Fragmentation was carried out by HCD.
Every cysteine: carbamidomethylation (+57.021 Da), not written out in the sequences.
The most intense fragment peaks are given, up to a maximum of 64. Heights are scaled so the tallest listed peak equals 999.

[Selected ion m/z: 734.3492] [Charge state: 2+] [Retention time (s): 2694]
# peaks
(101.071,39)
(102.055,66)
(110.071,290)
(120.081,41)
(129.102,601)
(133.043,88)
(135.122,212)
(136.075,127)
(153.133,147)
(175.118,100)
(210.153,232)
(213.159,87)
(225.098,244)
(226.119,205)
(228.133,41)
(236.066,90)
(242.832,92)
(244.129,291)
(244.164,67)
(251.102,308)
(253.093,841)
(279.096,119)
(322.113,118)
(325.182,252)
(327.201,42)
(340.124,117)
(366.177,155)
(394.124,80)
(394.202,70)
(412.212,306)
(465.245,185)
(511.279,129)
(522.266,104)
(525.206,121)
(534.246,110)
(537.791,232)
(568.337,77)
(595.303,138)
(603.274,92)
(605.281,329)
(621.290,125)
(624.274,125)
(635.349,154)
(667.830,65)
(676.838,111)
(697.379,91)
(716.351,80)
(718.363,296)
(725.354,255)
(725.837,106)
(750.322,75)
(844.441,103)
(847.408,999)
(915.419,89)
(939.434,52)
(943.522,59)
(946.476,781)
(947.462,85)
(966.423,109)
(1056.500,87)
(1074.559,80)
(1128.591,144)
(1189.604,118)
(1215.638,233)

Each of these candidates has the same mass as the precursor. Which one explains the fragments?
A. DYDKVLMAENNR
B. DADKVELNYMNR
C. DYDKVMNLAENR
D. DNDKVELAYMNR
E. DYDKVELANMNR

Answer: E

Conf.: near certain
Annotated peaks:
  847.408 y7
  946.476 y8
  605.281 y5
  251.102 a2
  718.363 y6
  244.129 int. DK
  725.354 precursor-H2O++
  537.791 y9++
  595.303 y10++
  136.075 immonium Y
  621.290 b5
  279.096 b2
  1189.604 y10
  676.838 y11++
  534.246 y4
  725.837 precursor-NH3++
  175.118 y1
  603.274 b5-H2O
  394.124 b3
  1074.559 y9
  750.322 b6
  102.055 immonium E
  667.830 y11-H2O++